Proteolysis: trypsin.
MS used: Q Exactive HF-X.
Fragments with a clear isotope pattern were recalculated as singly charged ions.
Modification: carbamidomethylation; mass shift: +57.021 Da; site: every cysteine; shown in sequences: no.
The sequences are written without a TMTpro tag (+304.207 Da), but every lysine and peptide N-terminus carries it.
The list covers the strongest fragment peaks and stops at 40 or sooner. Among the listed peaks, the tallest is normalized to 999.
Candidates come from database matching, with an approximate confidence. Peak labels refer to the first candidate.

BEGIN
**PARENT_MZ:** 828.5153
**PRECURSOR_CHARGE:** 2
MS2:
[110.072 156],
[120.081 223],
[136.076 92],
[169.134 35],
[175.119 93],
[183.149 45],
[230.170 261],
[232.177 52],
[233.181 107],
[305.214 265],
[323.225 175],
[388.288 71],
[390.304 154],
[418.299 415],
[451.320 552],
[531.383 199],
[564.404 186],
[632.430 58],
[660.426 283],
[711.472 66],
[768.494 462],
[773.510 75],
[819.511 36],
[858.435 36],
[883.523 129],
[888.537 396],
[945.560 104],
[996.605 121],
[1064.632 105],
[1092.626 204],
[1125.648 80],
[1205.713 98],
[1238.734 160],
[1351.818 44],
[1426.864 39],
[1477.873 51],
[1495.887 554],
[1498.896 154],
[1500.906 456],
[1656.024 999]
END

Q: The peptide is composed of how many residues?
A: 9 amino acid residues.

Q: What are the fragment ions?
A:
m/z 451.320: y1 +K
m/z 564.404: y2 +L
m/z 711.472: y3 +F
m/z 768.494: y4 +G
m/z 883.523: y5 +D
m/z 996.605: y6 +L
m/z 1125.648: y7 +E
m/z 1238.734: y8 +L
m/z 418.299: b1 +L
m/z 531.383: b2 +L
m/z 660.426: b3 +E
m/z 773.510: b4 +L
m/z 888.537: b5 +D
m/z 945.560: b6 +G
m/z 1092.626: b7 +F
m/z 1205.713: b8 +L
m/z 390.304: a1
m/z 632.430: a3
m/z 1064.632: a7
m/z 819.511: parent-H2O^2+
m/z 1656.024: parent
m/z 120.081: Imm-F
m/z 305.214: intact tag

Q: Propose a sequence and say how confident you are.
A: {"LLELDGFLK": "99%"}

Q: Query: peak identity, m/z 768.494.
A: m/z 768.494, ion y4, the last 4 residues (GFLK), charge 1+.

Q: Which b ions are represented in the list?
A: b1, b2, b3, b4, b5, b6, b7 and b8.

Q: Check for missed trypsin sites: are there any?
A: No site was missed.

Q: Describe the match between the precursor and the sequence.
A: Error +0.3 ppm vs. calculated m/z 828.5150.